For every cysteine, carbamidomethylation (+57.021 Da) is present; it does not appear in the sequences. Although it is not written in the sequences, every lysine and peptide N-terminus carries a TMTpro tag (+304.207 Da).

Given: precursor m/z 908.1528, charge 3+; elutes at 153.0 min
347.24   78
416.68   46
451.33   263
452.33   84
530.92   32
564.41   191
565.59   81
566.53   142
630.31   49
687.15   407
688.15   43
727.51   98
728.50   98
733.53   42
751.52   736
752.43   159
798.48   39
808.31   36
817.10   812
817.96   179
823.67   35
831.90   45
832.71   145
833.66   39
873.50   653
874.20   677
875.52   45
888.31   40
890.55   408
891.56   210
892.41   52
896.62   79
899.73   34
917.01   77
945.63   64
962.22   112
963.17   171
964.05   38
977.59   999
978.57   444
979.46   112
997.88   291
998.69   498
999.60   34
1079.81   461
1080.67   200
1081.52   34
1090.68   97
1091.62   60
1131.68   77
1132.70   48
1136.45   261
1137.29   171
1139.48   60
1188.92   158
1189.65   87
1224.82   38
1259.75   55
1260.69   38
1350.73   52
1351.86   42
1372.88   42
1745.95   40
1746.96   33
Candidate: ELADVLDAQIEMLSPFEAVATR
P(correct): 0.99
Modified residues: only the fixed ones | Molecular formula: C114[13C]7H197N27[15N]2O39S | Precursor mass error: +5.4 ppm | Share of listed intensity explained: 61% | Bond coverage: 12 of 21 | Organism: Homo sapiens | Precursor neutral mass: 2721.437 Da
Matched peaks: y3 347.24, b8^2 566.53, b10^2 687.15, b4 733.53, b11^2 751.52, b12^2 817.10, y15^2 831.90, b13^2 873.50, y8 890.55, y8 iso1 891.56, b14^2 917.01, b6 945.63, y9 977.59, y9 iso1 978.57, y20-H2O^2 1079.81, y10 1090.68, y10 iso1 1091.62, b8 1131.68, b8 iso1 1132.70, y21-H2O^2 or y21-NH3^2 1136.45, b18^2 1139.48, b19^2 1188.92, b9 1259.75, b9 iso1 1260.69, y12 1350.73, y12 iso1 1351.86, b10 1372.88, b13 1745.95, b13 iso1 1746.96

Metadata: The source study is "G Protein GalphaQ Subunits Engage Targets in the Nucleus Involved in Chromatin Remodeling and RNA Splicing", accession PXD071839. Origin (species): Homo sapiens. For digestion, trypsin was used. These are CID spectra acquired on Orbitrap Fusion. Low-resolution MS/MS; allow 0.5 m/z on fragment masses.